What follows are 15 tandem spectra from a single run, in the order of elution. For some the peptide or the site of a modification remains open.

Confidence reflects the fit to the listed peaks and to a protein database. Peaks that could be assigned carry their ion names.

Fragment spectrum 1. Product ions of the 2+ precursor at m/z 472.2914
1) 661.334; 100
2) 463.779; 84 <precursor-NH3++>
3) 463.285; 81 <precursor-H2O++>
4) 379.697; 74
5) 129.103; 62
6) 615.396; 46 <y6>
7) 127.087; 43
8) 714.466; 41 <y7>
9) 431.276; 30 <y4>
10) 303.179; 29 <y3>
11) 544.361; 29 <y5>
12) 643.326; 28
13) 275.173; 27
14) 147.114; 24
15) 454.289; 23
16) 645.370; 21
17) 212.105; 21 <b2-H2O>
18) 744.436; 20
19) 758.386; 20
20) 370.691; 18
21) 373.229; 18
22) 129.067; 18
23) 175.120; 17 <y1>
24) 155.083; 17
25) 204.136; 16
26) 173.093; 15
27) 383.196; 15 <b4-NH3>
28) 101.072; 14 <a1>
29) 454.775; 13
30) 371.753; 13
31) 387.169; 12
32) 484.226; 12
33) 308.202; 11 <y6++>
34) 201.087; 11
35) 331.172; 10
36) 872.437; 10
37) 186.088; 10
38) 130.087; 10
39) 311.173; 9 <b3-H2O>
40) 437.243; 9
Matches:
  QTVALKGAR: 99%
Neutral mass: 942.568 Da | Order not fixed by the main ion series: Q1-T2, G7-A8

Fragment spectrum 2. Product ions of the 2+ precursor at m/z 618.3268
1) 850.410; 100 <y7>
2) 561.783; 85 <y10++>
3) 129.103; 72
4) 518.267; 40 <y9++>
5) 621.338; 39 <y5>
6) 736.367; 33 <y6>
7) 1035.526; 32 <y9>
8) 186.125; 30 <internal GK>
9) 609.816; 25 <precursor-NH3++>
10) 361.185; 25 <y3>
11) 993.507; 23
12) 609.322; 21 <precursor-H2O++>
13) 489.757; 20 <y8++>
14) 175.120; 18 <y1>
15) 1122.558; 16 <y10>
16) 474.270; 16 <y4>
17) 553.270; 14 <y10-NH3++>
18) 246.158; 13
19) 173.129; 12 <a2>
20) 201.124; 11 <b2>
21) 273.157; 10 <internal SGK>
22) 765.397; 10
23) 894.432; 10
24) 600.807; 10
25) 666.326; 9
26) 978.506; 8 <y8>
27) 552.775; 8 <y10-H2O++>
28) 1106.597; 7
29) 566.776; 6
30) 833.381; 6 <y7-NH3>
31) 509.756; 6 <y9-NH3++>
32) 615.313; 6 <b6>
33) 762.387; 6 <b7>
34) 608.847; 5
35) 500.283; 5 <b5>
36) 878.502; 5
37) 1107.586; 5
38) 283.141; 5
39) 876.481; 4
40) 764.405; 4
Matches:
  LSGKNDFIGER: 99%
Neutral mass: 1234.639 Da | Order not fixed by the main ion series: G9-E10

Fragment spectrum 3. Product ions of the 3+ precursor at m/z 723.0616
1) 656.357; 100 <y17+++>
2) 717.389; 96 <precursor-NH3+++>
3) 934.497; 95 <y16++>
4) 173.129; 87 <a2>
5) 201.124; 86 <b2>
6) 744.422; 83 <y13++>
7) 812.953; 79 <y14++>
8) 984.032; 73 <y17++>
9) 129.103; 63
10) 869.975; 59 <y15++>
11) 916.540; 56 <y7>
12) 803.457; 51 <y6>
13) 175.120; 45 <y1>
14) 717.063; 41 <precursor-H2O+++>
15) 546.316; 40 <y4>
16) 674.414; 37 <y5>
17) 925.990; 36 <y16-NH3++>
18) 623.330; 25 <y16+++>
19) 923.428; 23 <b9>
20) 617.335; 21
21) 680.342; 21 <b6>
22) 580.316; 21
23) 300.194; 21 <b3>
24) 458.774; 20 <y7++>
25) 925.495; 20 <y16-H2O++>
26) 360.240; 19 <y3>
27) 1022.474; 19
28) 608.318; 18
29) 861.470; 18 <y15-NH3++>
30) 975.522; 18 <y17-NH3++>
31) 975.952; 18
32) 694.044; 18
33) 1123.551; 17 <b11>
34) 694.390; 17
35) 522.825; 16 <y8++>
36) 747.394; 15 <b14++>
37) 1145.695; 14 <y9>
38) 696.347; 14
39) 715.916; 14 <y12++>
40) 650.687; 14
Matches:
  SLVENHGGEVTKLEKWGKR: 99%
Neutral mass: 2166.163 Da | Order not fixed by the main ion series: S1-L2, G8-E9, G17-K18

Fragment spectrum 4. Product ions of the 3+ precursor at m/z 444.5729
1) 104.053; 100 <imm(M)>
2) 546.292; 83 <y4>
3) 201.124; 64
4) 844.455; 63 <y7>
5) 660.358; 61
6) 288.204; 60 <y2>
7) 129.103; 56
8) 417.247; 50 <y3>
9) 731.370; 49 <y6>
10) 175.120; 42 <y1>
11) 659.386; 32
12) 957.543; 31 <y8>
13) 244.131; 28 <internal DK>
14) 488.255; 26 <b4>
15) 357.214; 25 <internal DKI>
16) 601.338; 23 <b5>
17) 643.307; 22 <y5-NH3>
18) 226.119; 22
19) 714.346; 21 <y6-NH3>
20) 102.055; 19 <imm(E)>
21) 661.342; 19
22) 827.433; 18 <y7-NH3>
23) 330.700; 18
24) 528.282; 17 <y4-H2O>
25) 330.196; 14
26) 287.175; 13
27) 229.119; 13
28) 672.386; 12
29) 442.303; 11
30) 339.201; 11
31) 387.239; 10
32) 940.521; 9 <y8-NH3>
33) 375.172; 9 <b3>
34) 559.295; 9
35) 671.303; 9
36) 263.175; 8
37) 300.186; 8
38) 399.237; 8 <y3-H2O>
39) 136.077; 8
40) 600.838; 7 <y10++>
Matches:
  MDKILANEEIR: 99%
Neutral mass: 1330.697 Da | Order not fixed by the main ion series: D2-K3, A6-N7

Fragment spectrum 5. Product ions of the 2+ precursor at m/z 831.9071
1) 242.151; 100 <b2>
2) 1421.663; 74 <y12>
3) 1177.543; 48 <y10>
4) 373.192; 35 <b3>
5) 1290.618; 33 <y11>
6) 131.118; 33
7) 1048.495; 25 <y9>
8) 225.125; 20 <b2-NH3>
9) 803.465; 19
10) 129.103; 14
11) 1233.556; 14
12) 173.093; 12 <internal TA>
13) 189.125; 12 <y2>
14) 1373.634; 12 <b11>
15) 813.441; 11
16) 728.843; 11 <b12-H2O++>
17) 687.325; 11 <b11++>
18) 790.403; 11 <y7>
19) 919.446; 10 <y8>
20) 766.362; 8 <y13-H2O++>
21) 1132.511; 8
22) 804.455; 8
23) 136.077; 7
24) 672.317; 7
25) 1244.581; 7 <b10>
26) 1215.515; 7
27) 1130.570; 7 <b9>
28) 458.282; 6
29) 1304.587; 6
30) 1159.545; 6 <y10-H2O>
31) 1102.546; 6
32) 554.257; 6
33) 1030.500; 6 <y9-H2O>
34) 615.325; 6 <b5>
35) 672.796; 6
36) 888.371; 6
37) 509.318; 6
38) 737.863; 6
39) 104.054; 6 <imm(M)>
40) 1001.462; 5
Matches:
  LQMLEEERTNETAV: 99%
Neutral mass: 1661.800 Da | Order not fixed by the main ion series: L1-Q2, R8-T9, A13-V14

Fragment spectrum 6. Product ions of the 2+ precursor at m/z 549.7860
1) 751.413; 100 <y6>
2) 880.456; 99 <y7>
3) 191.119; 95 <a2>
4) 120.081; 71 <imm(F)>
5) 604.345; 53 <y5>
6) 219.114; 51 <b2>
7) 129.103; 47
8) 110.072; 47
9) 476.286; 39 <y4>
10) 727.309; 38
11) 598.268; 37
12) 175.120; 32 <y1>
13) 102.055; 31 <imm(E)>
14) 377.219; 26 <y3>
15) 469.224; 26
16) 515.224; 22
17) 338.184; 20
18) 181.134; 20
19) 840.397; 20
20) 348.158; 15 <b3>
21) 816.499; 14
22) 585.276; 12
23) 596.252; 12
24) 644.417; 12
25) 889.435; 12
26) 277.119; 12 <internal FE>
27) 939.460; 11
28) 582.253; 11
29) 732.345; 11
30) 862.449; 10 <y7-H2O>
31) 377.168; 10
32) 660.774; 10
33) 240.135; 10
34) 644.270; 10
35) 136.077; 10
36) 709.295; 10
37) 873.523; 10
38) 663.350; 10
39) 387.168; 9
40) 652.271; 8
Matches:
  AFEFQVTTR: 99%
Neutral mass: 1097.557 Da | Order not fixed by the main ion series: A1-F2
Apparently also in the isolation window: RQDGQFVTAGSILVR/3 at m/z 549.64, with b5 585.28, y6 644.42, b6 732.35, y8 816.50

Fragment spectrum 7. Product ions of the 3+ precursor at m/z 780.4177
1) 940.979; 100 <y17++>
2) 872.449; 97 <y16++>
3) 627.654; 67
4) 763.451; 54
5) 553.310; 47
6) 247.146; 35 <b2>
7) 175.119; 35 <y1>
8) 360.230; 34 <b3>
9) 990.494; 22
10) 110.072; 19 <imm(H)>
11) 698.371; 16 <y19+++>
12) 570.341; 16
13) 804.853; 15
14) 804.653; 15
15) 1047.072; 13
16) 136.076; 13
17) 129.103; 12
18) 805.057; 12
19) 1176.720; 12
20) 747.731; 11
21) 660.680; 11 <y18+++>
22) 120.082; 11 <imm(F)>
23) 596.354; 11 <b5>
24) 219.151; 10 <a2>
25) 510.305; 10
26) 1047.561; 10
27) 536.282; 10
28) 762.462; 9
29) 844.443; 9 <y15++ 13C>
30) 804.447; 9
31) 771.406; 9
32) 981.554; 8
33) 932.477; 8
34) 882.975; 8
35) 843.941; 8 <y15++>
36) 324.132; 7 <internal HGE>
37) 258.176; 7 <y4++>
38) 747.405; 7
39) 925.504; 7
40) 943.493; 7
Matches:
  VFLVHGEPSSMNVLAQDIARR: 90%
Neutral mass: 2338.231 Da | Order not fixed by the main ion series: V1-F2, E7-D17, I18-R20

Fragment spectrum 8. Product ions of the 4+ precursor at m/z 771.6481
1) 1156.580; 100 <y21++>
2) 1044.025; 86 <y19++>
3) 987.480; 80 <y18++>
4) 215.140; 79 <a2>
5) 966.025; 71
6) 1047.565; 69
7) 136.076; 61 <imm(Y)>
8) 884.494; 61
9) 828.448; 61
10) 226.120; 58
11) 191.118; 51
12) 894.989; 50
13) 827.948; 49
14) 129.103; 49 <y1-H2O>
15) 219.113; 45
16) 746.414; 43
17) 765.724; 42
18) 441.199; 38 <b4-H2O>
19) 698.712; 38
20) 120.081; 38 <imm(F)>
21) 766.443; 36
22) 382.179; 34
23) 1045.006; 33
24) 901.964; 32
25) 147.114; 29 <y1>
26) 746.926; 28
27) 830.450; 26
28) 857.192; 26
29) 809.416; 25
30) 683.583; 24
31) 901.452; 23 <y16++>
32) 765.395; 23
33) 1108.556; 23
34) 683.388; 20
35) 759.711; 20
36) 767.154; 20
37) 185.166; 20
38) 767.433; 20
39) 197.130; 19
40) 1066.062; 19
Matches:
  ELTDLSLPQIGDAFGGRDHTTVLHAYEK: 60%
Neutral mass: 3082.563 Da

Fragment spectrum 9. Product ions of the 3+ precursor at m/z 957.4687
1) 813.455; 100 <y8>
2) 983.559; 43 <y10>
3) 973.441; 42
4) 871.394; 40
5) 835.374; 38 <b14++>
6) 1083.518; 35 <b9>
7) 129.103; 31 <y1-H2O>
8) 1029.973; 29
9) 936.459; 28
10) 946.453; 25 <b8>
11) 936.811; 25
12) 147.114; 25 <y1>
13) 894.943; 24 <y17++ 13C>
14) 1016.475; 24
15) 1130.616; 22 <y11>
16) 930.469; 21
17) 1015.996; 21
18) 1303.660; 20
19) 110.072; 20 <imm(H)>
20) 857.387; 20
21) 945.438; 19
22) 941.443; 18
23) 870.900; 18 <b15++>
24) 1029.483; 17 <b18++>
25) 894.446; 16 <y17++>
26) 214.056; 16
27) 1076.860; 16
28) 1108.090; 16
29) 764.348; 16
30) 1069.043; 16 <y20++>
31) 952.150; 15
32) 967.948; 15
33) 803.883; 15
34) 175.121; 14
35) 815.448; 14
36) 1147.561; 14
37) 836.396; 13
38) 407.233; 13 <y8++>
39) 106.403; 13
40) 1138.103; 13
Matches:
  TM[Oxidation]QGYHVLHPMGWDAFGLPAENAAIK: 90%
Neutral mass: 2869.384 Da | Order not fixed by the main ion series: T1-H6, V7-L8, P10-D14, G17-L18, P19-I25

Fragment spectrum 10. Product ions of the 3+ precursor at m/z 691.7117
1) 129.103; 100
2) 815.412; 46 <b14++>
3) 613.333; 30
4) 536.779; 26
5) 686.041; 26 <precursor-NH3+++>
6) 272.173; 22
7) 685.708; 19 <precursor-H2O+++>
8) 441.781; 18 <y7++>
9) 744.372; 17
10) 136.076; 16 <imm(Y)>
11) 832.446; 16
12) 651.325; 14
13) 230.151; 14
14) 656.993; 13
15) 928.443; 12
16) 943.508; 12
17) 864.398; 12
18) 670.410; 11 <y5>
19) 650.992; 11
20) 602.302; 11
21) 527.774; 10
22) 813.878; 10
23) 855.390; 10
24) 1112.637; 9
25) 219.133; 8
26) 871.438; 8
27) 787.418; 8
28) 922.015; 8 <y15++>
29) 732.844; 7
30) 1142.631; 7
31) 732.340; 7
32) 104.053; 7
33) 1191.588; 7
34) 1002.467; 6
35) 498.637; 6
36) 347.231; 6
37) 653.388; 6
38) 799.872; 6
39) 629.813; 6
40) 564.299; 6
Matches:
  ETYADLLRNDVIPERLR: 90%
Neutral mass: 2072.113 Da | Order not fixed by the main ion series: E1-T2, Y3-D10, V11-I12, P13-E14, R15-R17

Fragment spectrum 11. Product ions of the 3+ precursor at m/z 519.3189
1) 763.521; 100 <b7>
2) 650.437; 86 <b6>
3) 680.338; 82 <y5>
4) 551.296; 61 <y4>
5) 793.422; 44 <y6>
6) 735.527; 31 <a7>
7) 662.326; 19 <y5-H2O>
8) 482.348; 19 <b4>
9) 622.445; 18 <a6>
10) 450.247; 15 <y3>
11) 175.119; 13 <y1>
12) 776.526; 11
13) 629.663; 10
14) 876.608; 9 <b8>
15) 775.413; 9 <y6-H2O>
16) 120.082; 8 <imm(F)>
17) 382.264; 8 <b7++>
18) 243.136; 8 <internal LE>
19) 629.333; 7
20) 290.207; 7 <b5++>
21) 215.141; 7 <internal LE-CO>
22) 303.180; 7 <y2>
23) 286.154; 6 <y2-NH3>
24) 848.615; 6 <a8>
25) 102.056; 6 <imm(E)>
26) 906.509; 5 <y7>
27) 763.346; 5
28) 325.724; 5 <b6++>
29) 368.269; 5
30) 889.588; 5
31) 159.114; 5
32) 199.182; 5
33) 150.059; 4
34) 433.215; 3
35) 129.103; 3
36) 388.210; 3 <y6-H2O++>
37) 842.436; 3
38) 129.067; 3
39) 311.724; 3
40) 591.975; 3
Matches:
  LRVLPALLETFQR: 99%
Neutral mass: 1554.935 Da | Order not fixed by the main ion series: L1-L4

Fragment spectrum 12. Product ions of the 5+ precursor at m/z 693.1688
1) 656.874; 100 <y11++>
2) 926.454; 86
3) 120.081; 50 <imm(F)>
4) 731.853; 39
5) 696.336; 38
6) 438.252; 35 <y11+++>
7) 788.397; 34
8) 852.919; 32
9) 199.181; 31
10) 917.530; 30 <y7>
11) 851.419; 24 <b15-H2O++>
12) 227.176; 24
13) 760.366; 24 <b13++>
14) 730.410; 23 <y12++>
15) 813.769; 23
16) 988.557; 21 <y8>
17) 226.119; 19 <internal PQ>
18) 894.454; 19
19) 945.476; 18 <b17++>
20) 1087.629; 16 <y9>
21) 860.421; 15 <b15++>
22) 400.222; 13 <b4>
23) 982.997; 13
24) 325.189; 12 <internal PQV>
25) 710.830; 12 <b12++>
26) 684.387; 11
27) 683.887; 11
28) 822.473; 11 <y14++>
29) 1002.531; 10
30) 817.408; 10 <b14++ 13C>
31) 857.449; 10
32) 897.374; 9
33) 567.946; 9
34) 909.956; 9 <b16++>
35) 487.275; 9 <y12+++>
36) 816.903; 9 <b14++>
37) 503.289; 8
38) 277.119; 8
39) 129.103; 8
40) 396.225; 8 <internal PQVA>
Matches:
  KEAAPYMQKEEDVISVALFPQVAPQFLKER: 45%
  KEAAPYMQKEEDVLSVALFPQVAPQFLKER: 45%
These differ only by I and L, which have the same mass.
Neutral mass: 3460.808 Da

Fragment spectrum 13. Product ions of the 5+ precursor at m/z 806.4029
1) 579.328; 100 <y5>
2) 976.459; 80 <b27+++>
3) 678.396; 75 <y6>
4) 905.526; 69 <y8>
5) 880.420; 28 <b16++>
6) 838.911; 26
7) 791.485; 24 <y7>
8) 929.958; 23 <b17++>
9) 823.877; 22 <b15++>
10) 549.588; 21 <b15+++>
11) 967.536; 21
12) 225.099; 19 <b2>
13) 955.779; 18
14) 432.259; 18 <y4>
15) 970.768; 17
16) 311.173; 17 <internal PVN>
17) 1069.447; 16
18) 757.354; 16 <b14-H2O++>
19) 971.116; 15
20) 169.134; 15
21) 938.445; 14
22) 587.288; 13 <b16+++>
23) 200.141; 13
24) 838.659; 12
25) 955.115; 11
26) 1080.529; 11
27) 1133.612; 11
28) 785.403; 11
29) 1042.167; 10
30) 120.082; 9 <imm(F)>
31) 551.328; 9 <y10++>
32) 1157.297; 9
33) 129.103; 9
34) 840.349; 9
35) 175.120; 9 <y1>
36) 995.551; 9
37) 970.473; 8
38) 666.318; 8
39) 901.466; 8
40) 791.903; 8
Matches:
  SHM[Oxidation]VM[Oxidation]PHGIHATISDLVTQAHVGMDNDPVNLVFSAVR: 90%
Neutral mass: 4026.978 Da | Order not fixed by the main ion series: S1-H2, M3-D15, T18-D27, P28-V29, S34-V36

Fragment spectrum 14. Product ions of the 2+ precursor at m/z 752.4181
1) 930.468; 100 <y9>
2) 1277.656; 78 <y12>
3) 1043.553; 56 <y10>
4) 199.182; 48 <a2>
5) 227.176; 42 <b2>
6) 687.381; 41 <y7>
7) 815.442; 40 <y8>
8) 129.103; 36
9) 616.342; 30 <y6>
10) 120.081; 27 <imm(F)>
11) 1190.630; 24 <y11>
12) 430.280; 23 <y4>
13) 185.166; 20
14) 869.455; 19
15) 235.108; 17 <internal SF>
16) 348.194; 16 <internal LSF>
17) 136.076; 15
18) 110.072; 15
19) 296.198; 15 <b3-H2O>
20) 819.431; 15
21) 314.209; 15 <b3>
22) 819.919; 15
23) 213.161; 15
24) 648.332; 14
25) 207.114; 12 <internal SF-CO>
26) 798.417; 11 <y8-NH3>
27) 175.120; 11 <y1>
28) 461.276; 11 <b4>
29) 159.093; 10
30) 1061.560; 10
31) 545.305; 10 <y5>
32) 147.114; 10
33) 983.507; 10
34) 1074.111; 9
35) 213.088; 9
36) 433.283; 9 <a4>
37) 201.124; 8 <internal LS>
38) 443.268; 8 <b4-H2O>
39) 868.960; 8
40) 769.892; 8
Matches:
  ILSFLDQAADLAAR: 99%
Neutral mass: 1502.822 Da | Order not fixed by the main ion series: L11-A13

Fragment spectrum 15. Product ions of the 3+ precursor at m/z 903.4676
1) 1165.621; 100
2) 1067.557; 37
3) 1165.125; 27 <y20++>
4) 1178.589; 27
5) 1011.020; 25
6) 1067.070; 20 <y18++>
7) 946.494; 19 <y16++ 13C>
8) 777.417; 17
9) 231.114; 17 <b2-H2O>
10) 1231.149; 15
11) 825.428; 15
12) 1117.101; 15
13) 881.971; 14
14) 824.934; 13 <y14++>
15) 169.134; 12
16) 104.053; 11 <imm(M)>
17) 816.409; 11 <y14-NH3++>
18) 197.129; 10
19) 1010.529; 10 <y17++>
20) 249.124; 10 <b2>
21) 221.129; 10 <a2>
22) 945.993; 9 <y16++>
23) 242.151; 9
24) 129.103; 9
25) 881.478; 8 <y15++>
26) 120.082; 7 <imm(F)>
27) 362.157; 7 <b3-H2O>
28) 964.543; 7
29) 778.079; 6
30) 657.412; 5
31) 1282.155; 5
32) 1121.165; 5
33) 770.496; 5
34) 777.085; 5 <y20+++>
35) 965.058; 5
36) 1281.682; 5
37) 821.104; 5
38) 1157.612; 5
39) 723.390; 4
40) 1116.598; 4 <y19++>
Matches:
  FTMPVLEELGFSPERIIMSLENR: 90%
Neutral mass: 2707.381 Da | Order not fixed by the main ion series: F1-T2, G10-R23

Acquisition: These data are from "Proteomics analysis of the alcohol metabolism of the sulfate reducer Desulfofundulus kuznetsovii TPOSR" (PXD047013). Source organism: Desulfofundulus sp. TPOSR. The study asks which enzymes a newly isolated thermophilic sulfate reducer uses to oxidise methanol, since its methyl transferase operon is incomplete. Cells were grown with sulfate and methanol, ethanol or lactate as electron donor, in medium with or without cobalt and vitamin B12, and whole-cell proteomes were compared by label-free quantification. Experimental condition: strain: TPOSR (DSM 110707); genome: GCF_011393055.1; material: cells; treatment: lactate (20 mM) as electron donor; time: mid-exponential phase. Digestion: trypsin. Mass spectrometer Orbitrap Exploris 480, fragmentation HCD.